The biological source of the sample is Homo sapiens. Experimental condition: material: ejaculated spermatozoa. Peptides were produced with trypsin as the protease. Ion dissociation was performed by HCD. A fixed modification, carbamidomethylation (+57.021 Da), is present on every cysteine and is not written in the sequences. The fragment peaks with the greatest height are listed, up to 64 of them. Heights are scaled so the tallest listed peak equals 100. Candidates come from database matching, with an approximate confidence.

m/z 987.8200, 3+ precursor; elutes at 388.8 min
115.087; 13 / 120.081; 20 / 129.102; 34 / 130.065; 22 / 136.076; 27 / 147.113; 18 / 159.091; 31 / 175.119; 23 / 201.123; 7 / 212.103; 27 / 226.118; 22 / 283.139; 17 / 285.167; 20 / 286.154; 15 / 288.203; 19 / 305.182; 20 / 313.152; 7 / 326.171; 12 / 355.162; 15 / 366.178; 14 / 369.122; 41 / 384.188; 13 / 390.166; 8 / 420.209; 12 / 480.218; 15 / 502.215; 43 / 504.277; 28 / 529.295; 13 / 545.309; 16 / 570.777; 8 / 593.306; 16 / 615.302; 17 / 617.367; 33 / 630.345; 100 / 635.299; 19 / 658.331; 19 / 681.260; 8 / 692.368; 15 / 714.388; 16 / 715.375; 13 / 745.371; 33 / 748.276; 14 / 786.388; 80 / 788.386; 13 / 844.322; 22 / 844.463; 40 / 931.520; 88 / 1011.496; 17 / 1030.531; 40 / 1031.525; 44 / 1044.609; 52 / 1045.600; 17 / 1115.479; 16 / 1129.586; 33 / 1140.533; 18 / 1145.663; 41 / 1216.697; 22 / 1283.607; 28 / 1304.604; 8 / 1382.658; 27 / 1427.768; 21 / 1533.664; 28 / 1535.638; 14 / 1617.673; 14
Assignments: 175.12 -> y1 +R, 288.20 -> y2 +L, 504.28 -> y4 +SE, 617.37 -> y5 +L, 931.52 -> y8 +SNI, 1044.61 -> y9 +I, 1145.66 -> y10 +T, 1216.70 -> y11 +A, 1427.77 -> y13 +PN, 714.39 -> y13²⁺, 285.17 -> b3 +AGR, 529.30 -> b5 +PF, 658.33 -> b6 +E, 786.39 -> b7 +Q, 1011.50 -> b9 +PQ, 1140.53 -> b10 +E, 570.78 -> b10²⁺, 1533.66 -> b13 +YDD, 283.14 -> int(PNA), 355.16 -> int(EQP), 384.19 -> int(PNAT), 748.28 -> int(PQEYDD), 120.08 -> Imm-F, 136.08 -> Imm-Y
Candidate sequences:
  AGRPFEQPQEYDDPNATISNILSELR at M+1, probability 90%
Modifications: none; Molecular formula: C128H198N36O45; Matched intensity: 42%; Backbone bonds with an ion: 15 of 25; Source protein: Intraflagellar transport protein 57 homolog (IFT57, Q9NWB7); Position in protein: 98-123; Species: Homo sapiens; Neutral mass: 2960.438 Da (M+1 peak); Residues the ladder does not order: A1-R3, P4-F5, P8-Q9, Y11-D13, P14-N15, S19-I21, S23-E24